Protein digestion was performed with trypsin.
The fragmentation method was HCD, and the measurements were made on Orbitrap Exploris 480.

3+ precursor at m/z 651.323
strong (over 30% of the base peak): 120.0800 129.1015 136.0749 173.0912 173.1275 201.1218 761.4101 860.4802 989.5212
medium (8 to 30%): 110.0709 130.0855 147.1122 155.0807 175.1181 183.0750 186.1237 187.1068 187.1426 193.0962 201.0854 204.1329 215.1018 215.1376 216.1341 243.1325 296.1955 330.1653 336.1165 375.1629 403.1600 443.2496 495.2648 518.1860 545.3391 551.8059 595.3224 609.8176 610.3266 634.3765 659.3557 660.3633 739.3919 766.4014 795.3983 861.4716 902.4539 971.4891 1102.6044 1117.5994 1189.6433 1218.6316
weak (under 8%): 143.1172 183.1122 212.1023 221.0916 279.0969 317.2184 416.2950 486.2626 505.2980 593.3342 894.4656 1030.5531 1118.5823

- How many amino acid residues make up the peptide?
  18 residues.

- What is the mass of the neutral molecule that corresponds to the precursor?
  1950.947 Da, i.e. (m/z − 1.00728) × 3.

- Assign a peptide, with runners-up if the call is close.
  EAGYDVVTSKYSFSTLGK
Est. probability: 99%
Also possible: none found

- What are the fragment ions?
  120.0800 [F immonium], 129.1015 [y1-18], 130.0855 [y1-17], 136.0749 [Y immonium], 147.1122 [y1], 173.0912 [a2], 183.0750 [b2-18], 186.1237 [y2-18], 187.1068 [y2-17], 201.0854 [b2], 201.1218 [y4-17(2+)], 204.1329 [y2], 317.2184 [y3], 336.1165 [int GYD], 403.1600 [b4-18], 505.2980 [y5], 518.1860 [b5-18], 609.8176 [y11(2+)], 659.3557 [y12(2+)], 739.3919 [y7], 766.4014 [y14(2+)], 902.4539 [y8], 1030.5531 [y9], 1117.5994 [y10], 1218.6316 [y11]

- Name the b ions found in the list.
  b2.

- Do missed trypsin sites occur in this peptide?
  1 skipped, after K10.

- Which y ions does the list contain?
  y1, y2, y3, y5, y7, y8, y9, y10, y11, y12 and y14.

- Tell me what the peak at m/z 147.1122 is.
  Peak at m/z 147.1122, assigned y1: the last residue (K), charge 1+.